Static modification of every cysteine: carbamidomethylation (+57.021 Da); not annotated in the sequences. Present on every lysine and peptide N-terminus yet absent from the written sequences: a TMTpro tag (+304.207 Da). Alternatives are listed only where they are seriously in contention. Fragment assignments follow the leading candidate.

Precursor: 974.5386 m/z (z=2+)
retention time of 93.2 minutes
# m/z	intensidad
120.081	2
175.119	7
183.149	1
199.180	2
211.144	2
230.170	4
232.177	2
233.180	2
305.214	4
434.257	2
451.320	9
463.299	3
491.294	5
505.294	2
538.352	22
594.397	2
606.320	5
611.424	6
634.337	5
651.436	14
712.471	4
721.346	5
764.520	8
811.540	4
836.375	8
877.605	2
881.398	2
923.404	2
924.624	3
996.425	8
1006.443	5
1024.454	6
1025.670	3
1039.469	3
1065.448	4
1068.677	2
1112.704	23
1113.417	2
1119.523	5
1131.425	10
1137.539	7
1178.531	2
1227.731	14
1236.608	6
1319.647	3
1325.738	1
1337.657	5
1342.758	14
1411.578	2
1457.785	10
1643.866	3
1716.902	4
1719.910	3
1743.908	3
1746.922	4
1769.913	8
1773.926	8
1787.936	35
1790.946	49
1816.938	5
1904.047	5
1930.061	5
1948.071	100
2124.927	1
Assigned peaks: y1 +R at 175.119, y5 at 611.424, y6 +T at 712.471, y7 +V at 811.540, y8 +I at 924.624, y9 +T at 1025.670, y10 +S at 1112.704, y11 +D at 1227.731, y12 +D at 1342.758, y13 +D at 1457.785, b1 +W at 491.294, b2 +D at 606.320, b3 +D at 721.346, b4 +D at 836.375, b5 +S at 923.404, b6 +T at 1024.454, b7 +I at 1137.539, b8 +V at 1236.608, b9 +T at 1337.657, y5-NH3 at 594.397, y12-NH3 at 1325.738, b6-H2O at 1006.443, b7-H2O at 1119.523, b9-H2O at 1319.647, a1 at 463.299, precursor at 1948.071, whole tag at 305.214
Leading candidate: WDDDSTIVTPIILR
Confidence: secure
Modified residues: only the fixed ones
Calculated monoisotopic mass: 1947.0638 Da
Bond coverage: 10 of 13
From protein: 1-phosphatidylinositol 4,5-bisphosphate phosphodiesterase beta-1 (Plcb1, P10687)
Organism: Rattus norvegicus
Neutral mass: 1947.063 Da

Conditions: The analysed material came from Rattus norvegicus. Experimental condition: material: hippocampus; time: aged (70 weeks old at start); tmt mix: ethanol gavage and water gavage rats; fraction: 2. Cleavage enzyme: trypsin. Instrument used: Q Exactive HF.